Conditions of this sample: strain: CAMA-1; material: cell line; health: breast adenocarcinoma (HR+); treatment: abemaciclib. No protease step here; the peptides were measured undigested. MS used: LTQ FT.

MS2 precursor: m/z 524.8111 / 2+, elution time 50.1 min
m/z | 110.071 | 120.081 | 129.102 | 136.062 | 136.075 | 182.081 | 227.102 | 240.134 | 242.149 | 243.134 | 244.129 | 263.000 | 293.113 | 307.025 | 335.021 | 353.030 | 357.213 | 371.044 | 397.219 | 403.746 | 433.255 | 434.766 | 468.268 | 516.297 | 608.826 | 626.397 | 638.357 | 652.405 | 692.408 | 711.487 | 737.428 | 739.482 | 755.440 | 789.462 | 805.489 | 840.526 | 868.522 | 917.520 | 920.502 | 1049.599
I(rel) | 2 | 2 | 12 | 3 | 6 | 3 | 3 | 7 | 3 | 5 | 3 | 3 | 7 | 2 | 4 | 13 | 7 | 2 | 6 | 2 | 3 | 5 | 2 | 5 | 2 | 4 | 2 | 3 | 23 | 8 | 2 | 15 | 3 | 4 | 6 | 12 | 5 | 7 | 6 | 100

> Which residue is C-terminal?
L/I, leucine or isoleucine.

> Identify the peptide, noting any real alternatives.
KDIPVVHQL, 99%

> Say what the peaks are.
{"Imm-H": 110.071, "b(2)-NH3": 227.102, "y(4)-NH3^2+": 240.134, "y(2)-H2O": 242.149, "y(2)-NH3": 243.134, "b(2)": 244.129, "b(3)": 357.213, "y(3)": 397.219, "int(PVVH)": 433.255, "prec-NH3^2+": 516.297, "b(6)": 652.405, "y(6)": 692.408, "b(7)": 789.462, "y(7)": 805.489, "b(8)": 917.520}